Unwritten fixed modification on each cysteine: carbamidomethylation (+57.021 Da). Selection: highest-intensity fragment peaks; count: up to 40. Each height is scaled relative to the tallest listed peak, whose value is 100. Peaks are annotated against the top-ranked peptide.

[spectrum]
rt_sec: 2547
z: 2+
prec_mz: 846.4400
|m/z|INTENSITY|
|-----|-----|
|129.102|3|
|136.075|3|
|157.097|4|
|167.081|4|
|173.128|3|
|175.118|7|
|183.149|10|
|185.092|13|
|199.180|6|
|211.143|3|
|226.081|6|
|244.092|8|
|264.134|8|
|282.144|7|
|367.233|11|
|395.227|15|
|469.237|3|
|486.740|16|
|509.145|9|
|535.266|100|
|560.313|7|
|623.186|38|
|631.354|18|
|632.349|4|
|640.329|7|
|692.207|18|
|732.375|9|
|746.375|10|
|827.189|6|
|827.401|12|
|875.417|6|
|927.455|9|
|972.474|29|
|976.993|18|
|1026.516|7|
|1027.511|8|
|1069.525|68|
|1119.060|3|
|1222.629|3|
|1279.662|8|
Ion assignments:
mz,ion
535.266,y11++
1069.525,y11
972.474,y10
631.354,y7
486.740,y10++
395.227,PSPL internal
185.092,PS internal
183.149,PL-CO internal
746.375,y8
732.375,y15++
264.134,PSP-H2O internal
244.092,DAG internal
1279.662,y13
175.118,y1
282.144,PSP internal
560.313,y6
640.329,y13++
875.417,y9
157.097,PS-CO internal
167.081,PS-H2O internal
211.143,PL internal
Sequences that fit:
#1 [Acetyl]-SVPSPLPPEDAGTGGLR (90%)
Formula: C73H118N20O26; Theoretical neutral mass: 1690.8526 Da; Bond coverage: 9 of 16; Taxon: Homo sapiens; Measured neutral mass: 1690.865 Da

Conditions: Material from Homo sapiens was analysed. Peptide fragmentation: HCD.